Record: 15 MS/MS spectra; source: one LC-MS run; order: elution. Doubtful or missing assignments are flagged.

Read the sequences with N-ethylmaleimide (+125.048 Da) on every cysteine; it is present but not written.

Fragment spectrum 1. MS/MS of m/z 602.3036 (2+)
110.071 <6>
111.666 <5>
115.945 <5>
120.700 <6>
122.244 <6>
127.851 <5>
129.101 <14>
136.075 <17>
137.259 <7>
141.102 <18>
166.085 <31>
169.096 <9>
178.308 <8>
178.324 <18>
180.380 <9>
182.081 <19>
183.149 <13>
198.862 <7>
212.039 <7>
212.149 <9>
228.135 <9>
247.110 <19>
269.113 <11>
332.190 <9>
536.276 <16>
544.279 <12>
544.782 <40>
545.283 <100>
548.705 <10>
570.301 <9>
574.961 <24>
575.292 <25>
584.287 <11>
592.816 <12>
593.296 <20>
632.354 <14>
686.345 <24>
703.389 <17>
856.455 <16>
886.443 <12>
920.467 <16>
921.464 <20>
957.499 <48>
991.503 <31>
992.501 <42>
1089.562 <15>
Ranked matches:
1. VM[Oxidation]TGLGPAEQGK [90%]
Annotated peaks: 129.101 y1-18, 228.135 internal GLG, 247.110 b2, 332.190 y3, 570.301 prec-64^2+, 575.292 b6, 593.296 prec-18^2+, 686.345 y7, 856.455 y9, 957.499 y10

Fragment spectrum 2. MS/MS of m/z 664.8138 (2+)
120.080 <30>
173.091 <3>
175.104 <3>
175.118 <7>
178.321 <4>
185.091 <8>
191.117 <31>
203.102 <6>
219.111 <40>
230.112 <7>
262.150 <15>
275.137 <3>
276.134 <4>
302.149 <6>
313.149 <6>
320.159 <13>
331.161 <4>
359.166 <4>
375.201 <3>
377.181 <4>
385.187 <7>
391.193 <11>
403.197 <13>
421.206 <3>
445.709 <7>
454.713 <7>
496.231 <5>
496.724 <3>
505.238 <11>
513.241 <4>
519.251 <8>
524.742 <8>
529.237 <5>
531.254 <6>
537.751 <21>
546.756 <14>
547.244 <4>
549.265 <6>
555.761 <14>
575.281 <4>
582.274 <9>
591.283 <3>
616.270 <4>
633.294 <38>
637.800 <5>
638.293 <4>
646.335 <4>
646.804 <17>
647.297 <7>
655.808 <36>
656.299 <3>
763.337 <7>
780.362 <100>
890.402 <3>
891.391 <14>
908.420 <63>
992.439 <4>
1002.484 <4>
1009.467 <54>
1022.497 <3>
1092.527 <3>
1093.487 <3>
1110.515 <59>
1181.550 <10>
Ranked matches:
1. FATTQFNQESR [99%]
Annotated peaks: 120.080 imm(F), 173.091 internal AT, 175.118 y1, 185.091 internal TT-18, 191.117 a2, 203.102 internal TT, 219.111 b2, 230.112 internal TQ, 262.150 y2, 276.134 internal QF, 302.149 b3-18, 313.149 internal TTQ-18, 320.159 b3, 331.161 internal TTQ, 377.181 internal TQF, 391.193 y3, 403.197 b4-18, 421.206 b4, 445.709 y7-18^2+, 454.713 y7^2+, 496.231 y8-18^2+, 496.724 y8-17^2+, 505.238 y8^2+, 519.251 y4, 531.254 b5-18, 546.756 y9-18^2+, 547.244 y9-17^2+, 549.265 b5, 555.761 y9^2+, 582.274 y10-18^2+, 591.283 y10^2+, 616.270 y5-17, 633.294 y5, 655.808 prec-18^2+, 656.299 prec-17^2+, 763.337 y6-17, 780.362 y6, 890.402 y7-18, 891.391 y7-17, 908.420 y7, 992.439 y8-17, 1009.467 y8, 1093.487 y9-17, 1110.515 y9, 1181.550 y10

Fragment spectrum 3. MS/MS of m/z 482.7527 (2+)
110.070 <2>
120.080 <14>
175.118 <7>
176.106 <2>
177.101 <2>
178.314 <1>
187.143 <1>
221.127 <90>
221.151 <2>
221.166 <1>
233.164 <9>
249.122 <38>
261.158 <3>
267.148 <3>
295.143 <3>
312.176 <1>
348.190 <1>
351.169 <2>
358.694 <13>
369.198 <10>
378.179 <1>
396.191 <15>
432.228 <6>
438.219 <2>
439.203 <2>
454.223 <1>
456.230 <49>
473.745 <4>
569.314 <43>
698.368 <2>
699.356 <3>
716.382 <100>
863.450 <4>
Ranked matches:
1. TFFISGHR [99%]
Annotated peaks: 110.070 imm(H), 120.080 imm(F), 175.118 y1, 221.127 a2, 233.164 internal FI-28, 249.122 b2, 261.158 internal FI, 267.148 internal FF-28, 295.143 internal FF, 312.176 y2, 348.190 internal FIS, 358.694 y6^2+, 369.198 y3, 378.179 b3-18, 396.191 b3, 432.228 y7^2+, 438.219 y4-18, 439.203 y4-17, 456.230 y4, 473.745 prec-18^2+, 569.314 y5, 698.368 y6-18, 699.356 y6-17, 716.382 y6, 863.450 y7

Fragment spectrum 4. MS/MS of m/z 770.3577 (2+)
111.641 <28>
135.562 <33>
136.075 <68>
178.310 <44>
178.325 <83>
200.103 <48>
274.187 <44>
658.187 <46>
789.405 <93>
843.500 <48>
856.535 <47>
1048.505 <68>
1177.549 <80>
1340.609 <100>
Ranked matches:
1. AQYEQMTVEGEVR [90%]
Annotated peaks: 136.075 imm(Y), 200.103 b2, 274.187 y2, 789.405 y7, 1048.505 y9, 1177.549 y10, 1340.609 y11

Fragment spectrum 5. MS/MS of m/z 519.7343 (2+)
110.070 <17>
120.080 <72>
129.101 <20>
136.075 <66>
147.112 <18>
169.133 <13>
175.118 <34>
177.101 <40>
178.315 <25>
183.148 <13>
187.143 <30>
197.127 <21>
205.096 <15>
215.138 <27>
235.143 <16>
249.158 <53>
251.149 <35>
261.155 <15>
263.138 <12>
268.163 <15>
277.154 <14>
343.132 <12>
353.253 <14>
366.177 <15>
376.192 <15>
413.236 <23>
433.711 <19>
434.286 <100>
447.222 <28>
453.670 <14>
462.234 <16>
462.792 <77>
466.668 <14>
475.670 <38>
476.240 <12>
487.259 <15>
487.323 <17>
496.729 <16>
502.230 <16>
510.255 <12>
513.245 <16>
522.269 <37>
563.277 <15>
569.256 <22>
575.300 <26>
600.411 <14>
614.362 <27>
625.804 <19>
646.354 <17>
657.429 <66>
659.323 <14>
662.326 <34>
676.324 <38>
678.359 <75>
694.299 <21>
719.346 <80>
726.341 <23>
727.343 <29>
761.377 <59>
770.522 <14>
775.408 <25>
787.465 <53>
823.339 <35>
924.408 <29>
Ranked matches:
1. DGFGSWQGGK [90%]
Annotated peaks: 120.080 imm(F), 129.101 y1-18, 147.112 y1, 261.155 y3, 433.711 y8^2+, 662.326 y6, 719.346 y7

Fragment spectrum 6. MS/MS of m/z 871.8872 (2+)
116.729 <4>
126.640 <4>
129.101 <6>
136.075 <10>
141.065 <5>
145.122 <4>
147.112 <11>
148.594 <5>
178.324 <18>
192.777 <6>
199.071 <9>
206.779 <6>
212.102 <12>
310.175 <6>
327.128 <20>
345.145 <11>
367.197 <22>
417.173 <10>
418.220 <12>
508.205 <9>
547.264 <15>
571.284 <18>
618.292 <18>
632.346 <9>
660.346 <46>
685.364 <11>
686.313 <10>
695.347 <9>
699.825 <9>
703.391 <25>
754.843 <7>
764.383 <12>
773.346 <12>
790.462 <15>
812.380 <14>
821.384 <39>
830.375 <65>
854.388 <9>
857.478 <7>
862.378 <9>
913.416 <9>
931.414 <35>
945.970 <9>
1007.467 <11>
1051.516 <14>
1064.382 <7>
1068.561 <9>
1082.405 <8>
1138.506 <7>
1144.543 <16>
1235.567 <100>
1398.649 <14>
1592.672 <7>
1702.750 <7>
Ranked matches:
1. DTQYPMGWTSENVSK [90%]
Annotated peaks: 129.101 y1-18, 136.075 imm(Y), 147.112 y1, 199.071 b2-18, 327.128 b3-18, 345.145 b3, 508.205 b4, 618.292 y11^2+, 699.825 y12^2+, 754.843 y13-18^2+, 764.383 y7, 1007.467 y9, 1138.506 y10, 1235.567 y11, 1398.649 y12

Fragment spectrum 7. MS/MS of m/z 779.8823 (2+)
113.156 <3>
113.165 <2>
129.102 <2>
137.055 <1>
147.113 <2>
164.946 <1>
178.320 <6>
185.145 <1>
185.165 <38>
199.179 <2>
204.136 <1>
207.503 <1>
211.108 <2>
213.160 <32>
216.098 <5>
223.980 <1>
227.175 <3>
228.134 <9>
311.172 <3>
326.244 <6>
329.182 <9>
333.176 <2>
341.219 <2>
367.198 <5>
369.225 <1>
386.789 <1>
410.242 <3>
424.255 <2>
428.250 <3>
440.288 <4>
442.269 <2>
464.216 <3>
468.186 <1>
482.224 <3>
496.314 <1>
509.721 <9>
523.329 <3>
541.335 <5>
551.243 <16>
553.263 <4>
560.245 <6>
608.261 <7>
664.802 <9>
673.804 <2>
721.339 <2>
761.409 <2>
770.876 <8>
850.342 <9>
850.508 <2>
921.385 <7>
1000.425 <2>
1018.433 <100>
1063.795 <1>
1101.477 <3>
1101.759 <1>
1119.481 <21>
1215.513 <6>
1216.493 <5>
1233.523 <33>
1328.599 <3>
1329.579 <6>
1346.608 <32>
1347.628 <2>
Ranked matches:
1. VILNTPAACSMGEK [99%]
Annotated peaks: 129.102 y1-18, 147.113 y1, 185.165 a2, 199.179 internal IL-28, 213.160 b2, 216.098 internal NT, 227.175 internal IL, 228.134 internal LN, 311.172 internal LNT-18, 326.244 b3, 329.182 internal LNT, 333.176 y3, 341.219 internal ILN, 440.288 b4, 442.269 internal ILNT, 464.216 y4, 509.721 y9^2+, 523.329 b5-18, 541.335 b5, 551.243 y5, 560.245 y10^2+, 608.261 y11-18^2+, 664.802 y12-18^2+, 673.804 y12^2+, 721.339 y13-18^2+, 770.876 prec-18^2+, 850.342 y7, 921.385 y8, 1000.425 y9-18, 1018.433 y9, 1101.477 y10-18, 1119.481 y10, 1215.513 y11-18, 1216.493 y11-17, 1233.523 y11, 1328.599 y12-18, 1329.579 y12-17, 1346.608 y12

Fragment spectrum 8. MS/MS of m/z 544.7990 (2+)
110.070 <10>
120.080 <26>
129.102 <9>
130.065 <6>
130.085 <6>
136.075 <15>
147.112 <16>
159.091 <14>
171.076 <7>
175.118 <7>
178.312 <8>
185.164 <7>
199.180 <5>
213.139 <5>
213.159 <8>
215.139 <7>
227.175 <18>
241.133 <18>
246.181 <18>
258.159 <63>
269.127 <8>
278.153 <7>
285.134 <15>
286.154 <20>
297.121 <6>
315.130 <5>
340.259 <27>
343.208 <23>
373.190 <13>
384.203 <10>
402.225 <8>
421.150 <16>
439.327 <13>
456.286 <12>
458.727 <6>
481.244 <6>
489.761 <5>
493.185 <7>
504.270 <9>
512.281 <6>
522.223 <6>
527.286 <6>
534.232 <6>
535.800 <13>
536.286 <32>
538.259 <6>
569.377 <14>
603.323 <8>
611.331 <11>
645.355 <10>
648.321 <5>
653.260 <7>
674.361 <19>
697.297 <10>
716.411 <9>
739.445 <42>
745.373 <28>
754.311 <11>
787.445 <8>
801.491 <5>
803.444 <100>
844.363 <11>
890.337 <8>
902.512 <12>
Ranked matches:
1. WVSM[Oxidation]LLPAR [99%]
Annotated peaks: 159.091 imm(W), 175.118 y1, 258.159 a2, 286.154 b2, 343.208 y3, 373.190 b3, 402.225 y7^2+, 536.286 prec-17^2+, 569.377 y5, 716.411 y6, 739.445 y7-64, 803.444 y7, 902.512 y8

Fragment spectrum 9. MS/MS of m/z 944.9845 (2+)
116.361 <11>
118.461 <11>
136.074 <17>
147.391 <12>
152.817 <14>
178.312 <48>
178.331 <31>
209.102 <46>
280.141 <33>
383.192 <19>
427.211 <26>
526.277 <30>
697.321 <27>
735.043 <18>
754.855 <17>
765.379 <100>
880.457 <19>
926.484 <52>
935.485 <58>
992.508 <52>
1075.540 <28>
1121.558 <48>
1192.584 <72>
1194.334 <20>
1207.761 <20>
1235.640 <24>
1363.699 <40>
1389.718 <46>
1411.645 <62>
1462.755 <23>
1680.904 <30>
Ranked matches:
1. AHAFVQSSIIGWSSSVGR [90%]
Annotated peaks: 209.102 b2, 280.141 b3, 427.211 b4, 526.277 b5, 1235.640 y12, 1363.699 y13, 1462.755 y14

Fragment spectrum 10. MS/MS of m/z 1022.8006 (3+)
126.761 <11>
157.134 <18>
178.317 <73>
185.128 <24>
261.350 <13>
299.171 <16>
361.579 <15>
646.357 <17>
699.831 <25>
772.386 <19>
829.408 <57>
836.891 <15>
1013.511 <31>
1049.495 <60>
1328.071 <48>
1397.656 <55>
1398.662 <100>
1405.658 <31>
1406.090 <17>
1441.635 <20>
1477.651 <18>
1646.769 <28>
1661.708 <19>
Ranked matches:
1. LAAGVAADVGHCNTPSTCVGYGPENDGLK [90%]
Annotated peaks: 157.134 a2, 185.128 b2, 299.171 internal AAGV, 772.386 y7, 829.408 y8, 836.891 b17-18^2+, 1049.495 y10, 1328.071 y24^2+, 1405.658 b14, 1441.635 y27^2+, 1477.651 y13

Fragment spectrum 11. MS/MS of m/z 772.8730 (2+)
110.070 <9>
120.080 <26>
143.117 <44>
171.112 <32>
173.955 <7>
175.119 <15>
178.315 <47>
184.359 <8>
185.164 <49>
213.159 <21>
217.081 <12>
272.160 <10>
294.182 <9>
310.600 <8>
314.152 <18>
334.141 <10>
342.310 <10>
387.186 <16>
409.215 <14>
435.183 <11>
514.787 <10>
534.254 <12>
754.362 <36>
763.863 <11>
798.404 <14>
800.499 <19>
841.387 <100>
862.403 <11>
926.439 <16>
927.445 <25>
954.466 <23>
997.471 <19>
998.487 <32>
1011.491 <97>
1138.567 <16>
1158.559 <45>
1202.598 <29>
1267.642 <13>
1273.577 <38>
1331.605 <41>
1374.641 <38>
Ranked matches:
1. AVTDFGISSQNMFK [99%]
Annotated peaks: 120.080 imm(F), 143.117 a2, 171.112 b2, 217.081 internal TD, 272.160 b3, 294.182 y2, 387.186 b4, 534.254 b5, 754.362 y6, 763.863 prec-18^2+, 841.387 y7, 954.466 y8, 1011.491 y9, 1158.559 y10, 1273.577 y11, 1374.641 y12

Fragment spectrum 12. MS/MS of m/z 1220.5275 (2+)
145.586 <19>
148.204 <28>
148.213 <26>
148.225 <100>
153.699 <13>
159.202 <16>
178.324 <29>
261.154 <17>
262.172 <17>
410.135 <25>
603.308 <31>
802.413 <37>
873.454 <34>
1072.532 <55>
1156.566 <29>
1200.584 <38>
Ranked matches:
1. M[Oxidation]FDFFGNDSYQAQAAQDVQNK [90%]
Annotated peaks: 261.154 y2, 410.135 b3, 603.308 y5, 802.413 y7, 873.454 y8, 1072.532 y10, 1200.584 y11

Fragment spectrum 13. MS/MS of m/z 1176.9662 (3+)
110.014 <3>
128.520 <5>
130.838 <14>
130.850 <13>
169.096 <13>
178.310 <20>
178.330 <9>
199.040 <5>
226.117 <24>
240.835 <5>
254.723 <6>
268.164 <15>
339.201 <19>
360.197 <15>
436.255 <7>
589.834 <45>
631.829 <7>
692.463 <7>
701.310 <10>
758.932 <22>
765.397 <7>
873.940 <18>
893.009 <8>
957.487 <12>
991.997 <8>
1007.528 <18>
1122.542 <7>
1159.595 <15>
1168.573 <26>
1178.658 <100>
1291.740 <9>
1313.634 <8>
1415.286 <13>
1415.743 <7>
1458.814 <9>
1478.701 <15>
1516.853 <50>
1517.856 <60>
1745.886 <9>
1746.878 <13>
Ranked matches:
1. SEPAASASPPRAPSATPGLPAVPQIPPGALQAQQLR [60%]
Annotated peaks: 169.096 internal PA, 226.117 internal PQ, 268.164 internal PGL, 339.201 internal PQI, 436.255 internal PQIP, 589.834 y11^2+, 701.310 b8, 758.932 y14^2+, 957.487 b21^2+, 1122.542 b12, 1178.658 y11, 1291.740 y12, 1478.701 b16, 1516.853 y14, 1517.856 y14 isotope, 1745.886 b19, 1746.878 b19 isotope

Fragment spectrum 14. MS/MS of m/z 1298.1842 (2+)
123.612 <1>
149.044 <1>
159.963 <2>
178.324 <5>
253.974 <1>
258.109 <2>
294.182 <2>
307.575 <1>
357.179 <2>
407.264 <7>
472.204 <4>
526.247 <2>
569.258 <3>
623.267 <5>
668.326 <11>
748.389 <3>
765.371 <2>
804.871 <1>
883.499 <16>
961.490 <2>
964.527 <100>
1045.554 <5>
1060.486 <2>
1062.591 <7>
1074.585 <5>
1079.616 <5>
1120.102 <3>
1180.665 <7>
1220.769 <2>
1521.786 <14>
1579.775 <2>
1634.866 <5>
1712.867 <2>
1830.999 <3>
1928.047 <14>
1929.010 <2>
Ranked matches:
1. ADAVDPVPPVLPEDTPVPPSSQIVR [90%]
Annotated peaks: 258.109 b3, 294.182 internal PVP, 357.179 b4, 407.264 internal PPVL, 472.204 b5, 569.258 b6, 668.326 b7, 765.371 b8, 883.499 y8, 961.490 b10, 964.527 y18^2+, 1062.591 y20^2+, 1074.585 b11, 1079.616 y10, 1120.102 y21^2+, 1180.665 y11, 1521.786 y14, 1634.866 y15, 1712.867 b17, 1830.999 y17, 1928.047 y18

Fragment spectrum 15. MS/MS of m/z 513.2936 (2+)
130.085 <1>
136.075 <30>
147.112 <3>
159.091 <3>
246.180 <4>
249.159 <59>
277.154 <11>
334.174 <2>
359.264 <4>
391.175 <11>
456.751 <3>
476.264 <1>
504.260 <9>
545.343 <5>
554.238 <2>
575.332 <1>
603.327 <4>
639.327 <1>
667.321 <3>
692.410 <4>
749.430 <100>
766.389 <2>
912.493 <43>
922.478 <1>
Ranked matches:
1. LYGFWIVK [99%]
Annotated peaks: 130.085 y1-17, 136.075 imm(Y), 147.112 y1, 159.091 imm(W), 246.180 y2, 249.159 a2, 277.154 b2, 334.174 b3, 359.264 y3, 391.175 internal GFW, 456.751 y7^2+, 504.260 internal GFWI, 545.343 y4, 554.238 internal YGFW, 639.327 a5, 667.321 b5, 692.410 y5, 749.430 y6, 912.493 y7

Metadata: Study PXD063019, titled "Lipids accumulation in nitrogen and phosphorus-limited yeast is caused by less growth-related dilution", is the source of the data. The study's record names Yarrowia lipolytica and Rhodotorula toruloides. Recorded for this sample: strain: IFO0880; material: cells; method: label-free data-dependent acquisition, Orbitrap Fusion Lumos. The proteins had been digested by trypsin. The technique used to fragment the peptides was HCD.